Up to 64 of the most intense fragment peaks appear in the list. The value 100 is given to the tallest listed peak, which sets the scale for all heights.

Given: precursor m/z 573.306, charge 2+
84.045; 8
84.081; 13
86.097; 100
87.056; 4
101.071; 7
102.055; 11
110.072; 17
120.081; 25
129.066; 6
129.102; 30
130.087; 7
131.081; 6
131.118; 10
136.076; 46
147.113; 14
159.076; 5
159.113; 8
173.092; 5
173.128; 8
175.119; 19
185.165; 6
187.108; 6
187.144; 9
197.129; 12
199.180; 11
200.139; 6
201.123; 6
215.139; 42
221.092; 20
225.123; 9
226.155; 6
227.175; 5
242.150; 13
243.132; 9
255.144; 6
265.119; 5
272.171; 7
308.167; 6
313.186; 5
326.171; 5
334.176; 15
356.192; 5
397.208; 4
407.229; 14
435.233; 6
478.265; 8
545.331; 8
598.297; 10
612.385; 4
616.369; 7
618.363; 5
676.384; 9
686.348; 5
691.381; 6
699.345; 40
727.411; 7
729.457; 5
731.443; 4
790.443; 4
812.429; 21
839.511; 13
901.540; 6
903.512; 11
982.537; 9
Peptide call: YGLITYYPR
How sure: 99%
Modified residues: none
Molecular formula: C56H80N12O14
Intensity explained: 39%
Protein: Large ribosomal subunit protein uL30m (100118453, A0A7M7G7F6)
Residues: 31-39
Species: Nasonia vitripennis
Precursor neutral mass: 1144.597 Da
Order not fixed by the main ion series: none
Fragment matches:
86.097: Imm-L/I
136.076: Imm-Y
175.119: y1
221.092: b2
255.144: y2-NH3
272.171: y2
334.176: b3
435.233: y3
598.297: y4
699.345: y5
812.429: y6
982.537: y8
Probably co-isolated: EIPKSPFEVNVAPYK, 3+, precursor 573.31. Ions: y1 147.113, b2 243.132, y3 407.229, y4 478.265, y6 691.381, y7 790.443

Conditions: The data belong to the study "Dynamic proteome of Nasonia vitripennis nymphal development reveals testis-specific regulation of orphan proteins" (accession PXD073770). Source organism: Nasonia vitripennis. For digestion, trypsin was used. Tandem mass spectra were obtained on Q Exactive HF.